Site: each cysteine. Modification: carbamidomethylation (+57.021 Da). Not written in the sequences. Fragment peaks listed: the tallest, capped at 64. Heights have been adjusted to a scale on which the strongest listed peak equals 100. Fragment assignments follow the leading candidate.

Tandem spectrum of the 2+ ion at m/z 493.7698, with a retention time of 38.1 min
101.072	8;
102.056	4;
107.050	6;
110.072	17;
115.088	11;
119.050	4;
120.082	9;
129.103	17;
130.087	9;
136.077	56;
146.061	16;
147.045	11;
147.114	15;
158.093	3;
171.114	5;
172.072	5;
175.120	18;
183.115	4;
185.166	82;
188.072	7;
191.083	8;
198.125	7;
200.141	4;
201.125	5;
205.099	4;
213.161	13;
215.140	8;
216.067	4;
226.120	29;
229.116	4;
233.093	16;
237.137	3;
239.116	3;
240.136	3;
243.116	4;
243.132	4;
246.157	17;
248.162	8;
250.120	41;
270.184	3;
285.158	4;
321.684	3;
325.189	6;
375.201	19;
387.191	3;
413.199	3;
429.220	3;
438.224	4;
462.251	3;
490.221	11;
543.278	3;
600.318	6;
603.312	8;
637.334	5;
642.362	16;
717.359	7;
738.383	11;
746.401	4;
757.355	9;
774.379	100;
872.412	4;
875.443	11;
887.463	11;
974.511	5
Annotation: y1 at 175.120 | y2 at 246.157 | y3 at 375.201 | y5 at 603.312 | y6 at 717.359 | y7 at 774.379 | y8 at 887.463 | b2 at 213.161 | b3 at 270.184 | y1-NH3 at 158.093 | y7-NH3 at 757.355 | a2 at 185.166 | internal-IG at 171.114 | internal-GN at 172.072 | internal-IGN at 285.158 | imm. E at 102.056
Interpretation: VIGNIDEAR [confident, 99%]
Mods: none | Error: +5.9 ppm | Precursor neutral mass: 985.525 Da | Order taken from the database: I5-D6
Probable second peptide in the scan: NYPQVHTFNQTK, 3+, precursor 492.92. Ions: y1 at 147.114 | y2 at 248.162 | y5 at 637.334 | y6 at 738.383 | y7 at 875.443 | y8 at 974.511

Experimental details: Material from Candida albicans was analysed. Experimental condition: material: isolated mitochondria; extract: FASP trypsin digest. Proteins were proteolysed with trypsin. The fragmentation method was HCD, and the measurements were made on LTQ Orbitrap Elite.